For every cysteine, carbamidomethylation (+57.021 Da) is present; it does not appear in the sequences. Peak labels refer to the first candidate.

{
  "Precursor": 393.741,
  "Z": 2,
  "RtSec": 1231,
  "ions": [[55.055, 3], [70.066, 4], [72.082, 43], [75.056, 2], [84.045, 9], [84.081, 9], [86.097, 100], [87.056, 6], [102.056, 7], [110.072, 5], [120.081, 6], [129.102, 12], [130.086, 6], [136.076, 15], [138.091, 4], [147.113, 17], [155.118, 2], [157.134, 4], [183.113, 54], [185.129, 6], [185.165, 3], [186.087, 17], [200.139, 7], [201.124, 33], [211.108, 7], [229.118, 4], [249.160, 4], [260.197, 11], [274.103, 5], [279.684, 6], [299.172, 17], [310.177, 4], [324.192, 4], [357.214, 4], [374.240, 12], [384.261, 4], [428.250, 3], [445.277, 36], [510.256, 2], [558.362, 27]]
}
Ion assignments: 147.113 y1 +K, 260.197 y2 +I, 374.240 y3 +N, 445.277 y4 +A, 558.362 y5 +L, 279.684 y5++, 229.118 b2 +EV, 129.102 y1-H2O, 130.086 y1-NH3, 357.214 y3-NH3, 428.250 y4-NH3, 211.108 b2-H2O, 324.192 b3-H2O, 510.256 b5-NH3, 102.056 a1, 201.124 a2, 157.134 internal LA-CO, 185.129 internal LA, 186.087 internal AN, 299.172 internal LAN, 72.082 V immonium, 84.045 E-H2O immonium, 84.081 K-NH3 immonium, 86.097 L/I immonium, 87.056 N immonium
Leading candidate: EVLANIK
Match probability: 99%
Modified residues: none
Formula: C35H63N9O11
Calculated mass: 785.4647 Da
Intensity explained: 77%
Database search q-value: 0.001

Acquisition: Proteins were digested with trypsin. Fragmentation was carried out by HCD.